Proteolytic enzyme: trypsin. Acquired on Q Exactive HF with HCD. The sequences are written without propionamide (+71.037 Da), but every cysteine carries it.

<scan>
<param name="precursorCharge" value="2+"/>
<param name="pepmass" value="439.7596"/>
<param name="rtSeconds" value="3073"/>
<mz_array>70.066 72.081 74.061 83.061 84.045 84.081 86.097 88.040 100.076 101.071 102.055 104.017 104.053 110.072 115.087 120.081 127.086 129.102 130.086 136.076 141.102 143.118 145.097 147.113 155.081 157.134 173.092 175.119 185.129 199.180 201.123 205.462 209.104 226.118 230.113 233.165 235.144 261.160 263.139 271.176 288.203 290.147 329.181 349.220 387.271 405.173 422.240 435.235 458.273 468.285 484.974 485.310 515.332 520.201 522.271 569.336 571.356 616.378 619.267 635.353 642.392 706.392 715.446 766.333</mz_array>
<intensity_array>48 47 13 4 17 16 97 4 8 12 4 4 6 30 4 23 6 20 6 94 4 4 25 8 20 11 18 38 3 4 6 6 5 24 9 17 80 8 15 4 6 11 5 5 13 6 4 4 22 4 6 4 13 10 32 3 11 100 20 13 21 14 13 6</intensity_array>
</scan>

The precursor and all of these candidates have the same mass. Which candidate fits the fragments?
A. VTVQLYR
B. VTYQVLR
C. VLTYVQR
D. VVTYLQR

Answer: B
Matches (b and y ions) = 2 for A, 5 for B, 1 for C and 1 for D.

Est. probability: 0.90
Fragment annotation:
- 175.119: y(1) +R
- 288.203: y(2) +L
- 387.271: y(3) +V
- 515.332: y(4) +Q
- 201.123: b(2) +VT
- 271.176: y(2)-17
- 72.081: V immonium
- 74.061: T immonium
- 84.045: Q-17 immonium
- 86.097: L/I immonium
- 101.071: Q immonium
- 136.076: Y immonium